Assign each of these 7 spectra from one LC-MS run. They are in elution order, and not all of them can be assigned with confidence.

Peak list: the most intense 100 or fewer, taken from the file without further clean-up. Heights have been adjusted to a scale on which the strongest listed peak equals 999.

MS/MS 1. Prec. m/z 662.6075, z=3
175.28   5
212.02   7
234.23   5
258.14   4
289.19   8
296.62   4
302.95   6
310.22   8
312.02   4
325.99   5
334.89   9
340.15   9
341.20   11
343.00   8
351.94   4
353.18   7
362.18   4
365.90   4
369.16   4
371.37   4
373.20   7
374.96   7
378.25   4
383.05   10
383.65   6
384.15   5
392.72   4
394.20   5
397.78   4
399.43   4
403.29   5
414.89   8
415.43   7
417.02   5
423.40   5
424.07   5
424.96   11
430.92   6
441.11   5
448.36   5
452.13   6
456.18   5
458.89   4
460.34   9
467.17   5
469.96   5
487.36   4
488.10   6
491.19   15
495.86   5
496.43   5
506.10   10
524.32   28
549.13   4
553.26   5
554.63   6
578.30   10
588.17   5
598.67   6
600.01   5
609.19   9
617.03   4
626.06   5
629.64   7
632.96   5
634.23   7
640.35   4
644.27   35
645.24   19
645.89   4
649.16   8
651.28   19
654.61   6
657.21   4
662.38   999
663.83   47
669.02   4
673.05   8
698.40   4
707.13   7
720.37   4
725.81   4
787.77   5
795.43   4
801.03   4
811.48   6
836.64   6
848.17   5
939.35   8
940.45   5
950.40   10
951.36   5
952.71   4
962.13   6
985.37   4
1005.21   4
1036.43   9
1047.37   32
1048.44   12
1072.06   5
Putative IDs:
1) VQHN(+0.98)GNC(+57.02)QPNEESPC(+57.02)SK [0.45]
2) VQHNGN(+0.98)C(+57.02)QPNEESPC(+57.02)SK [0.40]
3) VQ(+0.98)HNGNC(+57.02)QPNEESPC(+57.02)SK [0.05]
Same sequence; the site is what is uncertain.
Neutral mass: 1984.801 Da
Matched peaks under the best match:
  1047.37 y9
  524.32 y9++
  651.28 b6
  491.19 y4
  1048.44 y9 M+1
  950.40 y8
  578.30 y5
  1036.43 b9
  939.35 b8
  634.23 b6-NH3
  811.48 y14++
  234.23 y2
  394.20 y3
  940.45 b8 M+1
  951.36 y8 M+1
  640.35 b11++

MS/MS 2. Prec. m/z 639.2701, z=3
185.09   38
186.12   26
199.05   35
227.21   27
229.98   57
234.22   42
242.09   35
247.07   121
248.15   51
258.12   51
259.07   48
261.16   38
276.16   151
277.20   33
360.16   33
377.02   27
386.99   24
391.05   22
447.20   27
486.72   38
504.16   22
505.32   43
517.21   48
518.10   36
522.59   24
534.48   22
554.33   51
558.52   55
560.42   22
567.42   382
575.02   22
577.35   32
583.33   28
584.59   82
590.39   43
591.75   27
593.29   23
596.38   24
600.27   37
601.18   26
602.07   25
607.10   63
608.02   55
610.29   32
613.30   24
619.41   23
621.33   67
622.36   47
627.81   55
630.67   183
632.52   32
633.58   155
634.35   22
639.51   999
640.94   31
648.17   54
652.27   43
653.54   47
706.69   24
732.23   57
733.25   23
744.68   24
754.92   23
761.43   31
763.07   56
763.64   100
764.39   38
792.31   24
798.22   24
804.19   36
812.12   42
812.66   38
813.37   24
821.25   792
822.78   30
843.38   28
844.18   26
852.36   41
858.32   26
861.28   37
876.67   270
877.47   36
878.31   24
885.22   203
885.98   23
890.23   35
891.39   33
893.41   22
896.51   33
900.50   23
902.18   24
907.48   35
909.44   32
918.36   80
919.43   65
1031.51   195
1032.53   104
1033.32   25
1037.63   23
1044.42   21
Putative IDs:
1) FQN(+0.98)DRTEDEQFNDEK [0.30]
2) FQNDRTEDEQFN(+0.98)DEK [0.20]
3) FQNDRTEDEQ(+0.98)FNDEK [0.15]
4) FQ(+0.98)NDRTEDEQFNDEK [0.15]
Same sequence; the site is what is uncertain.
Neutral mass: 1914.788 Da
Matched peaks under the best match:
  821.25 y13++ or b13++
  885.22 y14++ or b14++
  633.58 p-H2O+++
  276.16 y2 or b2
  763.64 y12++ or b12++
  584.59 y14-H2O+++ or y14-NH3+++
  652.27 y5
  505.32 y4
  909.44 y7

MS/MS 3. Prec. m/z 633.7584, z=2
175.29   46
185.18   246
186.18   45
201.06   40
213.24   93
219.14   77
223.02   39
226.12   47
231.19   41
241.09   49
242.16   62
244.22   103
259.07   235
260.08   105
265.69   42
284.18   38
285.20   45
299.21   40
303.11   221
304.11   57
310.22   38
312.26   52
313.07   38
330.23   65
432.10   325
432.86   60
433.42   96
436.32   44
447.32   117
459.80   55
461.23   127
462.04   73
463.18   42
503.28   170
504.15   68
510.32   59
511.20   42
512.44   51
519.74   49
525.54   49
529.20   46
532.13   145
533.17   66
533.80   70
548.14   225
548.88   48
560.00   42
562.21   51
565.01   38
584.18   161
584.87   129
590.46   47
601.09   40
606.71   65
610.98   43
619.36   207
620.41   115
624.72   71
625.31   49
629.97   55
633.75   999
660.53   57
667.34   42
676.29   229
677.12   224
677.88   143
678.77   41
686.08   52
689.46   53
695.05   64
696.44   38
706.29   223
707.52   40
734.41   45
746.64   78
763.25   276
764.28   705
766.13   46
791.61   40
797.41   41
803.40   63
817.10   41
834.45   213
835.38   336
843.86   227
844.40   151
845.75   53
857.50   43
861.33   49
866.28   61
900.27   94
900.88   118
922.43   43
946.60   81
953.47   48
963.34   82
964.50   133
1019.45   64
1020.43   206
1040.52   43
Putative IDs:
1) ESSEEGGSAEER [0.85]
Neutral mass: 1265.502 Da
Matched peaks:
  763.25 b8
  676.29 b7
  834.45 y8
  619.36 b6
  433.42 y3 or b4
  963.34 b10 or y9
  624.72 p-H2O++
  562.21 b5
  175.29 y1

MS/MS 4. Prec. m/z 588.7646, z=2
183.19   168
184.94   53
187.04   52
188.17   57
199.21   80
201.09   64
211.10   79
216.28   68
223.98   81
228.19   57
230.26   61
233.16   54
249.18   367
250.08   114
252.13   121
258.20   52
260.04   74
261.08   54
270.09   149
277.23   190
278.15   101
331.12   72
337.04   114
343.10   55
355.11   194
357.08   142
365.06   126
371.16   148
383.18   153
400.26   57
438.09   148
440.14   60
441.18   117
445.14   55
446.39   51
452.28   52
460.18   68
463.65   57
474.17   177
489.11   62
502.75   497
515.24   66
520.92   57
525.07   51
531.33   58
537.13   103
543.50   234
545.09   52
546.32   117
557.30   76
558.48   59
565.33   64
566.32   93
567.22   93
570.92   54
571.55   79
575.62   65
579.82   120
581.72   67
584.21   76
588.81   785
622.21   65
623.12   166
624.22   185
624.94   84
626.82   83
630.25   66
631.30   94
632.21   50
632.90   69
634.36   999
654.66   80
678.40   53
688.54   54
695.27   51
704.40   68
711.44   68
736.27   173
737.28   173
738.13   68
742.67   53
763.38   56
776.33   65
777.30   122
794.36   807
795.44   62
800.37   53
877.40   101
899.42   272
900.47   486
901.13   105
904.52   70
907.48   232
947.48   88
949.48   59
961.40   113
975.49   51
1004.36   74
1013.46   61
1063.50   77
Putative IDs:
1) N(+0.98)GPLC(+57.02)PVC(+57.02)MK [0.99]
Neutral mass: 1175.515 Da
Matched peaks:
  634.36 y5
  794.36 y6
  502.75 y8++
  899.42 b8
  907.48 y7
  383.18 b4
  270.09 b3
  438.09 y3
  777.30 y6-NH3
  252.13 b3-H2O
  579.82 p-H2O++
  278.15 y2
  515.24 a5
  622.21 b6-H2O
  776.33 y6-H2O
  795.44 y6 M+1
  1013.46 b9-NH3
  531.33 y9++

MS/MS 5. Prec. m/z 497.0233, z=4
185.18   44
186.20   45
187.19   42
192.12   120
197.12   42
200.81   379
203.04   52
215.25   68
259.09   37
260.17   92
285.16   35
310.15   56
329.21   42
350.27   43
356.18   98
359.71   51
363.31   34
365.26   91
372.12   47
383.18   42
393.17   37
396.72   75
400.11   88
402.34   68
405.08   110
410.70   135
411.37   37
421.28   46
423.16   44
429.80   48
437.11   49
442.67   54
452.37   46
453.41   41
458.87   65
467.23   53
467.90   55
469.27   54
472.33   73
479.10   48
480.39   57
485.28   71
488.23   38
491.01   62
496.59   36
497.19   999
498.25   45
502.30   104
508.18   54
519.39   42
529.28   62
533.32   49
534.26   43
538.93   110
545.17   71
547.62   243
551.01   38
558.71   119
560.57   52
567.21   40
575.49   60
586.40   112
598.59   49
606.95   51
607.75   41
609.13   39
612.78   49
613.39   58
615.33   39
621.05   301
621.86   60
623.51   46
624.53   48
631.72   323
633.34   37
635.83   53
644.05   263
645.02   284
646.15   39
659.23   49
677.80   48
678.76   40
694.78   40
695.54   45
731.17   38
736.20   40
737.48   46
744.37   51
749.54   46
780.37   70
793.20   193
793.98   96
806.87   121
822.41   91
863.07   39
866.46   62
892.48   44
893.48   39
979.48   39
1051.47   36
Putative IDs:
1) KRDPVSHIC(+57.02)FIEEIIK at M+1 [0.99]
Neutral mass: 1984.064 Da (M+1 peak)
Matched peaks:
  200.81 b3++
  621.05 b10++
  547.62 b9++
  793.20 y13++
  410.70 b7++
  806.87 b13++
  502.30 y4
  260.17 y2
  400.11 b3
  467.23 b8++
  694.78 y11++
  863.07 b14++
  1051.47 y8
  285.16 b2

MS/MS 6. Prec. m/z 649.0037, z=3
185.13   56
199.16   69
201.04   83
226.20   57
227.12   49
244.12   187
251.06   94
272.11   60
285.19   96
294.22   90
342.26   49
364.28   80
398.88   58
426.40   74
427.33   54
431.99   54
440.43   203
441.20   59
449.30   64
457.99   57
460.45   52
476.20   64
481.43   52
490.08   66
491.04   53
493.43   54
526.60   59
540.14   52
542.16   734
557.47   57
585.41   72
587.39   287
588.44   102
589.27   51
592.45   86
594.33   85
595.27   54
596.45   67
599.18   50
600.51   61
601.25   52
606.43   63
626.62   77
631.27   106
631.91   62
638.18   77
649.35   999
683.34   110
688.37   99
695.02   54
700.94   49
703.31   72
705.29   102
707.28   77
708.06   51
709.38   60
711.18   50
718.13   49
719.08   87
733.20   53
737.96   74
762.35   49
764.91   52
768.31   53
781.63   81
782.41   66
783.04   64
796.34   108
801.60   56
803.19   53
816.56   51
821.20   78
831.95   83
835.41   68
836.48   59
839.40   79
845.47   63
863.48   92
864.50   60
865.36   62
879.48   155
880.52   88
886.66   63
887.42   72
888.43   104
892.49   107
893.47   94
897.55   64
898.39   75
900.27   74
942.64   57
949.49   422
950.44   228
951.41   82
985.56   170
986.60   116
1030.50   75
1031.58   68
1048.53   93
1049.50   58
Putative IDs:
1) PRDVTNLTVGGFTPMSPR [0.99]
Neutral mass: 1943.989 Da
Matched peaks:
  949.49 y9
  587.39 y5
  950.44 y9 M+1
  879.48 b8-H2O
  683.34 b6
  892.49 y8
  588.44 y5 M+1
  688.37 y6
  1048.53 y10
  880.52 b8-H2O M+1
  835.41 y7
  449.30 b8++
  897.55 b8
  631.91 y12++
  272.11 y2
  398.88 b7++
  1049.50 y10 M+1
  226.20 a2
  185.13 b3++

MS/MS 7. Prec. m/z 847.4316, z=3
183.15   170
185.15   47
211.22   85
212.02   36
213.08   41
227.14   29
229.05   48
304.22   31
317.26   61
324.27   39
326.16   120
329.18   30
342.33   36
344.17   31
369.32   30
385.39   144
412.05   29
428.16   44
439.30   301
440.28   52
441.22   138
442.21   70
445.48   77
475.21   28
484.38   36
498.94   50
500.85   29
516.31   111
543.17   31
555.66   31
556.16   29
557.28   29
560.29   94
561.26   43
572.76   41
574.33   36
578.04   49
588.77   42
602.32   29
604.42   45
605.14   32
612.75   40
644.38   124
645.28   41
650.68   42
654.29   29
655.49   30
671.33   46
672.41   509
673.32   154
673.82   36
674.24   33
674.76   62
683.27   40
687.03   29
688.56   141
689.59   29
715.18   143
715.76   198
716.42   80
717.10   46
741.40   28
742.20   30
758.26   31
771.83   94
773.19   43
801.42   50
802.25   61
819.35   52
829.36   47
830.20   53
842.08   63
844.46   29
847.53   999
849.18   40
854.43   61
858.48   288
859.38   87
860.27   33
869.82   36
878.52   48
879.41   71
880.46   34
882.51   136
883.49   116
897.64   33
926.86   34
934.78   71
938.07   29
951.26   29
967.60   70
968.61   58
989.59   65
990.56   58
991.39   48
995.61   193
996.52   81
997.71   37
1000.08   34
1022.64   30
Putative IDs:
1) RFPDGVPLLDPIDDMGIQDQGLK at M+1 [0.85]
Neutral mass: 2539.273 Da (M+1 peak)
Matched peaks:
  672.41 b6
  858.48 y8
  715.76 y13++
  995.61 b9
  673.32 b6 M+1
  385.39 b7++
  688.56 y6
  882.51 b8
  644.38 a6
  516.31 b4
  560.29 y5
  859.38 y8 M+1
  996.52 b9 M+1
  934.78 y17++
  967.60 a9
  989.59 y9
  317.26 y3
  801.42 y7
  829.36 y15++
  671.33 y6-NH3
  604.42 b11++
  773.19 y14++
  561.26 y5 M+1
  304.22 b2
  689.59 y6 M+1

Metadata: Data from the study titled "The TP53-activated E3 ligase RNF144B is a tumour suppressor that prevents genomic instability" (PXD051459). The specimen is from Mus musculus. Conditions of this sample: material: oncogene-expressing (E1A, HRas G12V) mouse embryonic fibroblasts; genotype: Rnf144b knockdown (shRNA); medium: DMEM with 10% FBS. Cleaved with trypsin. Acquisition: HCD on Orbitrap Eclipse. MS2 resolution: low (0.5 m/z tolerance).